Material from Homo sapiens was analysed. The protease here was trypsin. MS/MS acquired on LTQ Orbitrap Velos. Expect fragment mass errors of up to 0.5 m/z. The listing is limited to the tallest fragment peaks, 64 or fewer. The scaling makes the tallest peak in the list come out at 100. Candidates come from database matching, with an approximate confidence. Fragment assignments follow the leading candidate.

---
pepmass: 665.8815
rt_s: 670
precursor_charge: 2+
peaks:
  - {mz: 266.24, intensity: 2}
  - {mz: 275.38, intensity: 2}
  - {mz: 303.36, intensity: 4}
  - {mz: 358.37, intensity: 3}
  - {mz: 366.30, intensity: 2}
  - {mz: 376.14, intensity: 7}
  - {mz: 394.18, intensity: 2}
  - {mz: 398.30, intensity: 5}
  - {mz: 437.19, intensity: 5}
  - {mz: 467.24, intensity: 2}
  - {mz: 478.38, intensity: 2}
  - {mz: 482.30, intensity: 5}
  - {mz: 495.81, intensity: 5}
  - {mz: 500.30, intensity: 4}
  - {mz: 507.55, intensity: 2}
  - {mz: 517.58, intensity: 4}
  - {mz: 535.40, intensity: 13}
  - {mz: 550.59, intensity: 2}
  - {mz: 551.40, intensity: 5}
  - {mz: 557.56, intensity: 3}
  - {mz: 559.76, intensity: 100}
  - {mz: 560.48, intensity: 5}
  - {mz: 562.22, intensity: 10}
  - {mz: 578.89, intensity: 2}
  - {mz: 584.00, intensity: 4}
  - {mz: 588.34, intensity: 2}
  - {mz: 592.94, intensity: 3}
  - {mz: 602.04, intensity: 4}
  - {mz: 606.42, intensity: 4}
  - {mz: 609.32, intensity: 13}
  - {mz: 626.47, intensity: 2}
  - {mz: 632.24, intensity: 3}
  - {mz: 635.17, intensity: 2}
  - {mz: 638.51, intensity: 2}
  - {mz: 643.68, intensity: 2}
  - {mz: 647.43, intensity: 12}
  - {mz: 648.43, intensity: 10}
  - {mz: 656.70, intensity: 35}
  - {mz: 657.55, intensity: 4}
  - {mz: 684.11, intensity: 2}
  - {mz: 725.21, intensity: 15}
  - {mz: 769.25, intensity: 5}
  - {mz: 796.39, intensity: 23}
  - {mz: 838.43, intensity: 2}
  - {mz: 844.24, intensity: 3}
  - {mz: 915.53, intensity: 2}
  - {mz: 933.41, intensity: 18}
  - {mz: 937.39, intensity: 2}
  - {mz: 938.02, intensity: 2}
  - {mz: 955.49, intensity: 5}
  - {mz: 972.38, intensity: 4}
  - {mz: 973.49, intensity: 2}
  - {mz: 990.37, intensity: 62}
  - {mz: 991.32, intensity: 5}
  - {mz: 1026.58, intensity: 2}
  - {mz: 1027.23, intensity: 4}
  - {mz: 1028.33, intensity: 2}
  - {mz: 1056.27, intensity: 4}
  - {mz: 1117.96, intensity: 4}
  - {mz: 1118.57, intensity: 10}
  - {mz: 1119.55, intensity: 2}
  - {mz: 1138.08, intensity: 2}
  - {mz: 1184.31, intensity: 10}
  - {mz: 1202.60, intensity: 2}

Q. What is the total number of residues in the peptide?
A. Residue count: 13.

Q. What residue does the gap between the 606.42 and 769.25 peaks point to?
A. They sit 162.83 apart, and that matches tyrosine (Y) (residue mass 163.06).

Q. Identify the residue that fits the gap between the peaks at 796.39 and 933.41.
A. The gap is 137.02, which matches histidine (H), residue mass 137.06.

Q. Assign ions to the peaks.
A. y4 (376.14), b4 (398.30), y9^2+ (467.24), y10^2+ (495.81), b5 (535.40), y11^2+ (559.76), y6 (562.22), b6-H2O (588.34), b6 (606.42), y12^2+ (609.32), precursor-H2O^2+ (656.70), y7 (725.21), b7 (769.25), y8 (796.39), b8-H2O (838.43), y9-H2O (915.53), y9 (933.41), b9-H2O (937.39), b9 (955.49), y10-H2O (972.38), y10 (990.37), y10 iso1 (991.32), y11 (1118.57), y11 iso1 (1119.55), b12 (1184.31)

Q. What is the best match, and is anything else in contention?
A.
1. LVKGHAYSVTGAK [99%]

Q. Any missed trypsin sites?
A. Missed after K3; count 1.

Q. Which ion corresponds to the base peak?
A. The ion y11^2+ accounts for m/z 559.76: the last 11 residues (KGHAYSVTGAK), charge 2+.

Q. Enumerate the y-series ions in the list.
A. y4, y6, y7, y8, y9, y10, y11 and y12.

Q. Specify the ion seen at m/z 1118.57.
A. The peak at m/z 1118.57 comes from y11, that is, the last 11 residues (KGHAYSVTGAK), charge 1+.